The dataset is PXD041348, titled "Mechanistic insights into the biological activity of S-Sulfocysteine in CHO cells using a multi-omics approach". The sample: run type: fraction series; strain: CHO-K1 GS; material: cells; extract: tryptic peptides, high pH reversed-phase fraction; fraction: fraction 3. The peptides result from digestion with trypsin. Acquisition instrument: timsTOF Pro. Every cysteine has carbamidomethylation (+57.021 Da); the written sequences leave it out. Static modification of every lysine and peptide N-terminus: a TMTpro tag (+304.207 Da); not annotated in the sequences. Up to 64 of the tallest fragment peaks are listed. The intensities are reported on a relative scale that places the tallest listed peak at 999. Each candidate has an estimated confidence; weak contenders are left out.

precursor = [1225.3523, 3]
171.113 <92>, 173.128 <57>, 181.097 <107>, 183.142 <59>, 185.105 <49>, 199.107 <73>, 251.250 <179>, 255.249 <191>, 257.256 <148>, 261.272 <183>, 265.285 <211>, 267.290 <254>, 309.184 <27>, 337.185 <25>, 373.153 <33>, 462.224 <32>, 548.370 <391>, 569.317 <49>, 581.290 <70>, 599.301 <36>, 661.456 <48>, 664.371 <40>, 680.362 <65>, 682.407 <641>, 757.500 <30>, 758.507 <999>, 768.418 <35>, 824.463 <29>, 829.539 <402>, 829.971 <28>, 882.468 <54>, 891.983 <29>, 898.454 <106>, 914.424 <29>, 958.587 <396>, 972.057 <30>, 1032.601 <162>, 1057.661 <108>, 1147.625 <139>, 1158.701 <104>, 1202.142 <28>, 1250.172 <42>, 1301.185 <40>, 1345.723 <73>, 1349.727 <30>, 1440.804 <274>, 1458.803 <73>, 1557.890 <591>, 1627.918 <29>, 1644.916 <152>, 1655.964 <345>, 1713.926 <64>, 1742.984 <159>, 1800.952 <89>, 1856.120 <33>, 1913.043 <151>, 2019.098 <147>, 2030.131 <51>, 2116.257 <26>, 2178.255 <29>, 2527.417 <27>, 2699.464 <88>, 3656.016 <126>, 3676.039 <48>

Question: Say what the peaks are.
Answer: 548.37 y2 +PK; 661.46 y3 +L; 758.51 y4 +P; 829.54 y5 +A; 958.59 y6 +E; 1057.66 y7 +V; 1158.70 y8 +T; 1655.96 y13; 1742.98 y14 +S; 972.06 y16++ +SL; 2030.13 y17 +S; 2527.42 y22; 569.32 b2 +YT; 682.41 b3 +L; 1032.60 b7; 1147.63 b8 +D; 1345.72 b10 +PT; 1458.80 b11 +L; 1557.89 b12 +V; 1644.92 b13 +S; 2019.10 b17; 1440.80 b11-H2O; 1713.93 b14-H2O; 1800.95 b15-H2O; 171.11 internal PT-CO; 181.10 internal PT-H2O; 199.11 internal PT; 599.30 internal PEGTLT

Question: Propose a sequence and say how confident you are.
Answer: YTLPPGVDPTLVSSSLSPEGTLTVEAPLPK, probability 0.99

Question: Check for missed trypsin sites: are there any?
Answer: No.

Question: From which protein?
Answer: Heat shock protein beta-1 (Hspb1, A0A8C2QII0), residues 150 to 179; it is shared, with other genes numbering 1.